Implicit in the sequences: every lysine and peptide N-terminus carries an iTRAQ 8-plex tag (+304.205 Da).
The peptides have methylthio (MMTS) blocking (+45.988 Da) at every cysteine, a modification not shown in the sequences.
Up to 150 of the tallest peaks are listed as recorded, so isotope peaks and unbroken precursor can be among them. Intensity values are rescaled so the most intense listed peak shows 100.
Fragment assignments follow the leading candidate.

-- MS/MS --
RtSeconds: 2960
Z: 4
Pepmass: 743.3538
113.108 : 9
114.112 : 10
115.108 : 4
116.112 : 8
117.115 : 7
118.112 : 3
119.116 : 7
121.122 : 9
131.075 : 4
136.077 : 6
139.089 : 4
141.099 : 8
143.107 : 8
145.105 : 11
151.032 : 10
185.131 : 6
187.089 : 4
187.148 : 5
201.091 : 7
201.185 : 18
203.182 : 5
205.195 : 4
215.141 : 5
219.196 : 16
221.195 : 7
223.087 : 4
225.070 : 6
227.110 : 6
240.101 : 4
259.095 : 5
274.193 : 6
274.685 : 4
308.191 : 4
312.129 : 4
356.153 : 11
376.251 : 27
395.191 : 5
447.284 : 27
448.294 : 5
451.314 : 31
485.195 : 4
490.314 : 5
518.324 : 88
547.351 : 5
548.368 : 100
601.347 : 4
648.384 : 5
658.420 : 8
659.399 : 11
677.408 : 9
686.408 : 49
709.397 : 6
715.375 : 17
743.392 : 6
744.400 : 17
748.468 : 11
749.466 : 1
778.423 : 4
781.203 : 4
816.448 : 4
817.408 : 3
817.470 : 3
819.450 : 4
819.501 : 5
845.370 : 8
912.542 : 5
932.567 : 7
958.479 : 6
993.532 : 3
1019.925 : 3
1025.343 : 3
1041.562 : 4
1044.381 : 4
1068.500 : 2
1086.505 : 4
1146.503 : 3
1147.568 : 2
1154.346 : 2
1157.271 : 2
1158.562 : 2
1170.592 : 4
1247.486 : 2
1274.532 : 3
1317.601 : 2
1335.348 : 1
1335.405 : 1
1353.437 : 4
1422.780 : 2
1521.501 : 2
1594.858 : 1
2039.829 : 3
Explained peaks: y1+ +K (451.31) | y2+ +P (548.37) | y2++ (274.69) | y3+ +E (677.41) | y5+ +AA (819.50) | y6+ +L (932.57) | b1+ +A (376.25) | b2+ +A (447.28) | b3+ +A (518.32) | b5+ +PA (686.41) | b8+ +PEE (1041.56) | b9+ +E (1170.59) | b10+ +M(ox) (1317.60) | y3-H2O+ (659.40) | a5+ (658.42) | internal PAPE (395.19) | reporter ion (113.11) | reporter ion (114.11) | reporter ion (115.11) | reporter ion (116.11) | reporter ion (117.12) | reporter ion (118.11) | reporter ion (119.12) | reporter ion (121.12)
Sequence: AAAPAPEEEM(ox)DECEQALAAEPK (firm)
Modifications: oxidation on M10; Precursor mass error: -1.9 ppm; Share of listed intensity explained: 55%; Bond coverage: 12 of 21; Protein's organism: Homo sapiens; Stretches of unproven order: P4-A5, P6-E8, D11-A16

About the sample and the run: The sample was obtained from Homo sapiens. The study examines how the proteome of the human lung adenocarcinoma cell line Calu-3 changes on SARS-CoV-2 infection. Infection was done with and without calpeptin, a cysteine protease inhibitor that acts on the viral protease Mpro and on host cathepsin L and calpain. Each sample was fractionated, apparently by cation exchange, and the fractions were analysed by LC-MS/MS. Experimental condition: strain: Calu-3; material: cells. The peptides come from proteins digested with trypsin. The mass spectrometer was TripleTOF 5600.